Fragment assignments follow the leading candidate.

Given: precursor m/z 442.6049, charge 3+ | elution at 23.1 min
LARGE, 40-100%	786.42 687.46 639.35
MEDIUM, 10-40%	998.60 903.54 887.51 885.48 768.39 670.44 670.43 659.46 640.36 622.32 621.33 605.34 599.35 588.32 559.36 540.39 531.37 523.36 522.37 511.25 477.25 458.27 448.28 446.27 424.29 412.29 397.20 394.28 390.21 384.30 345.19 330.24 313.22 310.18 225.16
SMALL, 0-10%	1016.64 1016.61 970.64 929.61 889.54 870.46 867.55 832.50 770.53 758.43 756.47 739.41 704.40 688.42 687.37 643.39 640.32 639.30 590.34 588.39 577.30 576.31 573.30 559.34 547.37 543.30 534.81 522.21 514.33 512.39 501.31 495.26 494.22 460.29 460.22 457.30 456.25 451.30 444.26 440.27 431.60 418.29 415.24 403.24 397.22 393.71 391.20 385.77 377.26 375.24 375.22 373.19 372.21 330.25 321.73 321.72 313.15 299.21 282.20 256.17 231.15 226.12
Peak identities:
- y2 +KY, 310.18
- y4 +NS, 511.25
- y5 +K, 639.35
- y6 +F, 786.42
- y6^2+, 393.71
- y7 +V, 885.48
- y10^2+ +IAK, 599.35
- b3 +KIA, 313.22
- b5 +KV, 540.39
- b6 +F, 687.46
- b8 +KN, 929.61
- b9 +S, 1016.64
- y4-17, 494.22
- y5-18, 621.33
- y5-17, 622.32
- y10-18^2+, 590.34
- b2-17, 225.16
- b4-17, 424.29
- b5-18, 522.37
- b5-17, 523.36
- b6-17, 670.43
- b9-18, 998.60
- a5, 512.39
- a6, 659.46
- internal AKV, 299.21
- internal KVF, 375.24
- internal FKN, 390.21
- internal IAKV, 412.29
- internal KNSK, 458.27
- internal FKNS, 477.25
What it could be:
#1 KIAKVFKNSKY (99%)
Molecular formula: C63H104N16O15
Theoretical neutral mass: 1324.7867 Da
Explained intensity: 49%
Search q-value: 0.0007
Source protein: Chymotrypsinogen A (P00766)
Position in protein: 84-94
Precursor neutral mass: 1324.793 Da

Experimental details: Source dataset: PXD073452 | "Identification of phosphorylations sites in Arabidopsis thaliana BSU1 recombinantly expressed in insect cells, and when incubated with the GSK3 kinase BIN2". Origin (species): Arabidopsis thaliana. Proteins were digested with chymotrypsin.